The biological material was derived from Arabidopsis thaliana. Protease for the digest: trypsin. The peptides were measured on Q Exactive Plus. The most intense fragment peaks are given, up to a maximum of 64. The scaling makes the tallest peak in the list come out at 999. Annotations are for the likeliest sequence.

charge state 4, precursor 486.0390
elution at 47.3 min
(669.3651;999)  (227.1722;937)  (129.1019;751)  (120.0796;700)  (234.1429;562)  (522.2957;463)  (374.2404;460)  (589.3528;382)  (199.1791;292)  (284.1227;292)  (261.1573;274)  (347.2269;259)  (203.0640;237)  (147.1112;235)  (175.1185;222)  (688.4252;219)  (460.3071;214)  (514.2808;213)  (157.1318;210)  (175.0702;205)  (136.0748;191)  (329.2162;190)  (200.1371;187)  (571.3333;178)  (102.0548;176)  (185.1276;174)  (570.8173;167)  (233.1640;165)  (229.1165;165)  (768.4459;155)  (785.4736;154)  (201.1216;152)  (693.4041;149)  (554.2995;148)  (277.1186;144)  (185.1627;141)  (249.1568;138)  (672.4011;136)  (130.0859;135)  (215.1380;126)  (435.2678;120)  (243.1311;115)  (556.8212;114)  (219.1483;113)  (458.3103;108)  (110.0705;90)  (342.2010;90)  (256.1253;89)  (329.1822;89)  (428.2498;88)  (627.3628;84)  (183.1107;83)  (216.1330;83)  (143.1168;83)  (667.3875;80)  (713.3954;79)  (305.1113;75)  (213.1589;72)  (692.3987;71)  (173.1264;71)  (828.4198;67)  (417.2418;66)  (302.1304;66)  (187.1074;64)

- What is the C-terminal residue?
  K = lysine.

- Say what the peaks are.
  147.1112 y1 +K; 234.1429 y2 +S; 347.2269 y3 +L; 460.3071 y4 +L; 589.3528 y5 +E; 688.4252 y6 +V; 200.1371 b2 +AK; 329.1822 b3 +E; 428.2498 b4 +V; 514.2808 b9(2+); 570.8173 b10(2+) +I; 627.3628 b11(2+) +L; 129.1019 y1-H2O; 130.0859 y1-NH3; 216.1330 y2-H2O; 329.2162 y3-H2O; 571.3333 y5-H2O; 692.3987 y12-NH3(2+); 183.1107 b2-NH3; 342.2010 internal EVI; 102.0548 Imm-E

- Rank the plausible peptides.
  AKEVITNRDILVELLSK (0.99)

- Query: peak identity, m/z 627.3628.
  Ion: b11(2+). m/z: 627.3628. Corresponds to the first 11 residues (AKEVITNRDIL), charge 2+.

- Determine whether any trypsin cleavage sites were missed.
  2; cleavage was missed after K2 and R8.